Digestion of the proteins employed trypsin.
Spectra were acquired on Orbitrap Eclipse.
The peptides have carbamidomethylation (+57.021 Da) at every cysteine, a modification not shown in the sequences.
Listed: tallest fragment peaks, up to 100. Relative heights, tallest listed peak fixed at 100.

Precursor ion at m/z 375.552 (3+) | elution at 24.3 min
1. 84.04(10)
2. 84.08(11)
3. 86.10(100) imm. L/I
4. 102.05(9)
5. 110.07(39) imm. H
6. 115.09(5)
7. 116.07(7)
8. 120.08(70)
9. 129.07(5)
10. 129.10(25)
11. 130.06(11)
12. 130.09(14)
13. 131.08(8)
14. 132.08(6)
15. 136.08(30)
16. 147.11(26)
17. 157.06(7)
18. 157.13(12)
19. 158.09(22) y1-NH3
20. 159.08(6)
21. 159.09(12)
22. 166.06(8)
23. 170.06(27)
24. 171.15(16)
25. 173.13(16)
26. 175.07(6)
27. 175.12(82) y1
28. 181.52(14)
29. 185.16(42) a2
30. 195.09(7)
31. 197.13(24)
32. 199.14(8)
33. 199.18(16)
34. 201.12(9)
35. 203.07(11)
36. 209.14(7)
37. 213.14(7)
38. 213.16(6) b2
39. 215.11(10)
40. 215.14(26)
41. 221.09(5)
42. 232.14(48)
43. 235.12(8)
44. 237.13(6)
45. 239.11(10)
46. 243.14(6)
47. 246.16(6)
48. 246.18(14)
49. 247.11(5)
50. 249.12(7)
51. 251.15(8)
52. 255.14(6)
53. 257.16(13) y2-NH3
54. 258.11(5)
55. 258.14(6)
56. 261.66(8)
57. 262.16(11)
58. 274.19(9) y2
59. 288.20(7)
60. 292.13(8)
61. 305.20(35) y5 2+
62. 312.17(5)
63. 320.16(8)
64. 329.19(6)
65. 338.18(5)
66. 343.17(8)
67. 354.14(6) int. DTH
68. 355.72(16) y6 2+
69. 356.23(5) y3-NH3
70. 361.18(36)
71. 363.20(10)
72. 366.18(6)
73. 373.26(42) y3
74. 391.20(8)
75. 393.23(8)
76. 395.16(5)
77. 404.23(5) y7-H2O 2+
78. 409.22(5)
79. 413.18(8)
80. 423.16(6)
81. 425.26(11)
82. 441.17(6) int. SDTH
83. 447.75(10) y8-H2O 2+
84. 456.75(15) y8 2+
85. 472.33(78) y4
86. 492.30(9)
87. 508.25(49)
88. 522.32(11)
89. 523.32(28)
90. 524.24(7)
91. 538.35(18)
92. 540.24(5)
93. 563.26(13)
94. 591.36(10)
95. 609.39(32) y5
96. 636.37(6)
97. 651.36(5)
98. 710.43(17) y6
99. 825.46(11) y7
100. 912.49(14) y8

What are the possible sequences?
{"VLSDTHVVVR": "99%"}

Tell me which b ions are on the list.
b2.

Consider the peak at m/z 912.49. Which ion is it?
m/z 912.49 is labelled y8, which refers to the last 8 residues (SDTHVVVR), charge 1+.